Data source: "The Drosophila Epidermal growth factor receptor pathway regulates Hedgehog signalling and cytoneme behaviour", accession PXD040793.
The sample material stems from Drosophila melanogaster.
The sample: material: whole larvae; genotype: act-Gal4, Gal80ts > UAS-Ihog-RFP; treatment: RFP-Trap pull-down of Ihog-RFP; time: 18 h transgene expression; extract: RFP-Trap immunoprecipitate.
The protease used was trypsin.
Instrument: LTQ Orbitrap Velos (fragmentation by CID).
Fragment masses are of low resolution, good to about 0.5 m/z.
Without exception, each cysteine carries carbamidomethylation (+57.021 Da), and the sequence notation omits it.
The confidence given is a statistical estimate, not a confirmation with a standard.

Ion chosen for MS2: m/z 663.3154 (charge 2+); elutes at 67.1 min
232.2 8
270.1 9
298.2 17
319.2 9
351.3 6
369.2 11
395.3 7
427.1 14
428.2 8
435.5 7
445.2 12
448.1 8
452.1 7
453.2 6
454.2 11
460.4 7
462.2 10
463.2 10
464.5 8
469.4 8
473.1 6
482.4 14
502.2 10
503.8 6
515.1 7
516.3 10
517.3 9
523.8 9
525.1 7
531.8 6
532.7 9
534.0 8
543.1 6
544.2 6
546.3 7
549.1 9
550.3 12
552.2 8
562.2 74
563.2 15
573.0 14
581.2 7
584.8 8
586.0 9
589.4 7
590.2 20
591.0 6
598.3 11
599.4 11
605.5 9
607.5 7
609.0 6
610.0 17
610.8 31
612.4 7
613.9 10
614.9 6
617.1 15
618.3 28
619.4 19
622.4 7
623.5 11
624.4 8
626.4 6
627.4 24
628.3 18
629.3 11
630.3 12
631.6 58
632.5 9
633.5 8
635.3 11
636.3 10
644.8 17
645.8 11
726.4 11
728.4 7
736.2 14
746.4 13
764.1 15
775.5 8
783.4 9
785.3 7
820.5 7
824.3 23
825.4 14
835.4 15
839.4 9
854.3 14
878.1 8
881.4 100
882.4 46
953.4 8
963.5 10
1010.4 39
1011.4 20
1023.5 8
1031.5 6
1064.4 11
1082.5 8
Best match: DSLEGYVNETAK
Match confidence: 99%
Other possibilities: none
Molecular formula: C56H88N14O23; Calculated monoisotopic mass: 1324.6147 Da; Intensity explained: 30%; Bond coverage: 6 of 11; Species: Drosophila melanogaster; Measured neutral mass: 1324.616 Da; Residues the ladder does not order: D1-L3, Y6-V7, T10-K12
Interpreted peaks: 881.4 [y8] | 562.2 [y5] | 882.4 [y8 iso1] | 1010.4 [y9] | 824.3 [y7] | 1011.4 [y9 iso1] | 563.2 [y5 iso1] | 825.4 [y7 iso1] | 427.1 [b4-18] | 445.2 [b4] | 502.2 [b5] | 319.2 [y3] | 448.1 [y4] | 544.2 [y5-18]